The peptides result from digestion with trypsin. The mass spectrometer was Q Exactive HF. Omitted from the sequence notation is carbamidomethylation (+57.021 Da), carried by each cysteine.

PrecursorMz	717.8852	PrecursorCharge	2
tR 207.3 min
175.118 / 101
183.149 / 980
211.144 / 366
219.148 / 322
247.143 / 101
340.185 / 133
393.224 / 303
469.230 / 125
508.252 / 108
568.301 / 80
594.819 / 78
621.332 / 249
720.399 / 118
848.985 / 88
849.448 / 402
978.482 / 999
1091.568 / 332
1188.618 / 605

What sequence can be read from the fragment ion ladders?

With a charge of 2+, the precursor at m/z 717.8852 amounts to 1433.756 Da as a neutral molecule.

Reading the y ions from the C-terminus, with water plus a proton (19.018) as the start:
y1 175.118: +156.100 = R
y3 393.224: +218.106 = a gap (could be A + F, in either order)
y4 508.252: +115.028 = maybe D
y5 621.332: +113.080 = L/I
y6 720.399: +99.067 = V
y7 849.448: +129.049 = E
y8 978.482: +129.034 = E
y9 1091.568: +113.086 = L/I
y10 1188.618: +97.050 = P
Last y ion to MH+: 246.15 = a gap (could be F + V, in either order)

What the steps support is {246.15}PLEEVL{115.028}{218.106}R; they leave the rest open. I and L are not distinguished.

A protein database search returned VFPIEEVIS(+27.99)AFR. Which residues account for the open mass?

246.15: VF, 246.137 by calculation
115.028: S(+27.99), 115.027 by calculation
218.106: AF, 218.106 by calculation
Calculated mass 1433.755 Da; observed 1433.756 Da.

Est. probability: 90%
Fragment ions:
* 175.118 = y1
* 183.149 = internal PI-CO
* 211.144 = internal PI
* 219.148 = a2
* 247.143 = b2
* 340.185 = internal PIE
* 393.224 = y3
* 469.230 = internal PIEE
* 508.252 = y4
* 594.819 = y10^2
* 621.332 = y5
* 720.399 = y6
* 849.448 = y7
* 978.482 = y8
* 1091.568 = y9
* 1188.618 = y10